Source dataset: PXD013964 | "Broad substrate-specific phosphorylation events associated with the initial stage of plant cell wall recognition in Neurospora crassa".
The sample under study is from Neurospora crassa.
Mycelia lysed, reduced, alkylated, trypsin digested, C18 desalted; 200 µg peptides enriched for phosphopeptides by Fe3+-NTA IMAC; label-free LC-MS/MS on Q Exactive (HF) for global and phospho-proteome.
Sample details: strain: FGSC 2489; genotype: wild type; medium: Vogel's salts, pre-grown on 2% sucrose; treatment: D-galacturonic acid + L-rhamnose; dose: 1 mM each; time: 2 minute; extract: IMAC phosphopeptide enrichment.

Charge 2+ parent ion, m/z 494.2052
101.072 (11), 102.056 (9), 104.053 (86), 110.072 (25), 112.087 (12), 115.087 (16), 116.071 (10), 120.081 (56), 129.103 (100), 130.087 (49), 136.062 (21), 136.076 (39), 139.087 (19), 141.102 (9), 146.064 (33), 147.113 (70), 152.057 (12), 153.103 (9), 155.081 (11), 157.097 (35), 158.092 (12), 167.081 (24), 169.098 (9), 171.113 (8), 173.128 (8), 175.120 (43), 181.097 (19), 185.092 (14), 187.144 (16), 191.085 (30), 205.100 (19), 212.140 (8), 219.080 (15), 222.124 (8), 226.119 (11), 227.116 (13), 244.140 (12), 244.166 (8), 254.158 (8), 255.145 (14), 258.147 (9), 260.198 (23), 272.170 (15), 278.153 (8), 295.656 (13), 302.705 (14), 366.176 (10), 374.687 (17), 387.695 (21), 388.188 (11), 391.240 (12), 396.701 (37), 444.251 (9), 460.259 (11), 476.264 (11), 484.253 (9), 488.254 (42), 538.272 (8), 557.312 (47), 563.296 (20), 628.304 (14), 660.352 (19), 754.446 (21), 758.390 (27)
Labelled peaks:
147.11  y_1
260.20  y_2
391.24  y_3
219.08  b_2
129.10  y_1-H2O
130.09  y_1-NH3
460.26  y_4-H3PO4
557.31  y_5-H3PO4
758.39  y_7-H3PO4
191.09  a_2
104.05  Imm-M
Shortlist: {"MSNPS[+79.9663]MIK": 0.98}
Formula: C37H67N10O15PS2 | Theoretical neutral mass: 986.3966 Da | Cleavages seen: 4 of 7 | Precursor neutral mass: 986.396 Da | Order taken from the database: M1-S2, N3-S5